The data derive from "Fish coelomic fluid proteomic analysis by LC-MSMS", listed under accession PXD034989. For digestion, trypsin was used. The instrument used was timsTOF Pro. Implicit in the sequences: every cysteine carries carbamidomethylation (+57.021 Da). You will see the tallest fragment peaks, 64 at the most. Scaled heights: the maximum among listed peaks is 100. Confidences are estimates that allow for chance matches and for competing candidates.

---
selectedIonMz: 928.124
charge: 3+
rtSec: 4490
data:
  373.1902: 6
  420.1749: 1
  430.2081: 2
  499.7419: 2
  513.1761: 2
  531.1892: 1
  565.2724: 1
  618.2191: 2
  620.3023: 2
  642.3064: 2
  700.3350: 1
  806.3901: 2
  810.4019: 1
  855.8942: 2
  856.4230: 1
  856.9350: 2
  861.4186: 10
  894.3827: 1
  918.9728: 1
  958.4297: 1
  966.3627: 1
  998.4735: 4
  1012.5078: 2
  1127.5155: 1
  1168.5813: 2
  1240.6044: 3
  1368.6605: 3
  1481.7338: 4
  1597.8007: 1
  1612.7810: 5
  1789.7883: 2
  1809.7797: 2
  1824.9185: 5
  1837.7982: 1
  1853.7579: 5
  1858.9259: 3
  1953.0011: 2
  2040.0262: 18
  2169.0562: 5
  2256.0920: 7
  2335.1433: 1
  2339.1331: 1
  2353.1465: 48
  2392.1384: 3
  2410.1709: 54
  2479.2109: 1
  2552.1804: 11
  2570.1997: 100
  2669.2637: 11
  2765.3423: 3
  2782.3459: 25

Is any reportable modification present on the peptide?
Negative.

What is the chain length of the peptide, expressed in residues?
Residues: 24.

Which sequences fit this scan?
IVCGPSESQLVMLQLEHPAQFNER
How sure: 99%

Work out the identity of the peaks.
2570.1997 [y22], 2410.1709 [y21], 2353.1465 [y20], 2782.3459 [parent], 2040.0262 [y17], 2669.2637 [y23], 2552.1804 [y22-H2O], 861.4186 [y7], 2256.0920 [y19], 373.1902 [b3], 1612.7810 [y13], 2169.0562 [y18], 1824.9185 [y15], 998.4735 [y8], 1481.7338 [y12], 1368.6605 [y11], 2392.1384 [y21-H2O], 1240.6044 [y10], 1953.0011 [y16], 499.7419 [y8(2+)], 642.3064 [PSESQL internal], 430.2081 [b4], 958.4297 [b9], 1127.5155 [y9], 2335.1433 [y20-H2O], 2479.2109 [b22], 856.4230 [y14(2+)], 565.2724 [y4]

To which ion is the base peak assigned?
The signal at m/z 2570.1997 corresponds to y22, namely the last 22 residues (CGPSESQLVMLQLEHPAQFNER), charge 1+.

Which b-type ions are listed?
b3, b4, b9 and b22.

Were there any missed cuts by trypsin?
Zero missed sites.

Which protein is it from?
Macrophage stimulating 1 (mst1, A0A8D0A2A7, Sander lucioperca), residues 616 to 639.